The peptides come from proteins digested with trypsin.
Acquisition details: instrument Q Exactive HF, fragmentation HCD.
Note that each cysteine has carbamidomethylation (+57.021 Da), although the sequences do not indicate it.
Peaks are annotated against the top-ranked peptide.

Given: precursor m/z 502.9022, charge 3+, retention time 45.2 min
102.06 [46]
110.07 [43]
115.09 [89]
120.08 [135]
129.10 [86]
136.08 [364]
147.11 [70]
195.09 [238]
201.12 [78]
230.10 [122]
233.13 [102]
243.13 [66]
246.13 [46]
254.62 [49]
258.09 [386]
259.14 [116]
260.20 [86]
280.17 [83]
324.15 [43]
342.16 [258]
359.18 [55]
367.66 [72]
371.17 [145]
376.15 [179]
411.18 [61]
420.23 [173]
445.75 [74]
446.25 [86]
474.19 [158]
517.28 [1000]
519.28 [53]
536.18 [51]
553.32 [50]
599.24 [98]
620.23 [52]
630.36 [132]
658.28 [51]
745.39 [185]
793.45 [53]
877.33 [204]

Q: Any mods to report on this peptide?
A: Negative.

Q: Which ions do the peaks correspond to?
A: 110.07 is imm H, 120.08 is imm F, 129.10 is y(1)-H2O, 136.08 is imm Y, 147.11 is y(1), 195.09 is b(2), 230.10 is internal CP-CO, 258.09 is internal CP, 259.14 is y(4)²⁺, 260.20 is y(2), 324.15 is b(3)-H2O, 342.16 is b(3), 371.17 is internal IPC, 376.15 is internal PYD, 420.23 is y(3), 517.28 is y(4), 536.18 is internal CPYD, 599.24 is b(5), 630.36 is y(5), 745.39 is y(6), 877.33 is b(7)

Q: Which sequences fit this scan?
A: GHFCPYDIPCLK
Reliability: near certain
Close rivals: nothing close

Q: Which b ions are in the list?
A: b2, b3, b5 and b7.